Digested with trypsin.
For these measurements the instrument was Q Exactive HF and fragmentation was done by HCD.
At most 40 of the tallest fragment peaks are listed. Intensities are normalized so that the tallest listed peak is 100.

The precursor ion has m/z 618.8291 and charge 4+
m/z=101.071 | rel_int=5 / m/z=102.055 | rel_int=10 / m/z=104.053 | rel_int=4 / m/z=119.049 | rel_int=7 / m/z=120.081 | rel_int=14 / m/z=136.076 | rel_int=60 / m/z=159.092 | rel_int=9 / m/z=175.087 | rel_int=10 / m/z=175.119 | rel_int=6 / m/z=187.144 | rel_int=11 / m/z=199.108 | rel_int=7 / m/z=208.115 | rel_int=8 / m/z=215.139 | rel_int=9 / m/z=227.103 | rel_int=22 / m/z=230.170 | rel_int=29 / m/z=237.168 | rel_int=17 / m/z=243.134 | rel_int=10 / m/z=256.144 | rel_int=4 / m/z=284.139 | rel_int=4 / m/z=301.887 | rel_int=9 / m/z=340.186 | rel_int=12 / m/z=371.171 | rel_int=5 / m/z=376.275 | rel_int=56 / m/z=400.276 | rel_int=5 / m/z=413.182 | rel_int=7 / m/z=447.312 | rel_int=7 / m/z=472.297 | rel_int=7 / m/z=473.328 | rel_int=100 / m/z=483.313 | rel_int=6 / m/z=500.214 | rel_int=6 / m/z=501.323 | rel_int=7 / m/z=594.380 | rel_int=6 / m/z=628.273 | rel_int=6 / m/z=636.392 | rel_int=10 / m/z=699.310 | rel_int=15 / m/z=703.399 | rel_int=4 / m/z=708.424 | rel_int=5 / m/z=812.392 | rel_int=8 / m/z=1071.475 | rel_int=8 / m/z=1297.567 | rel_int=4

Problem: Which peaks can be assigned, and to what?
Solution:
101.07  imm Q
102.06  imm E
136.08  imm Y
159.09  imm W
199.11  internal-PE-CO
215.14  internal-EL-CO
227.10  internal-PE
230.17  cleaved tag
237.17  y2^2
243.13  internal-EL
256.14  internal-PW-CO
284.14  internal-PW
340.19  internal-PEL
371.17  b3
376.28  y1
413.18  internal-PWE
473.33  y2
500.21  b4
628.27  b5
636.39  y3
699.31  b6
812.39  b7
1071.48  b10
1297.57  b12

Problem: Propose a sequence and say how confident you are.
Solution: SPWEQAIGSDPELLEALYPK[TMT6plex], probability 0.99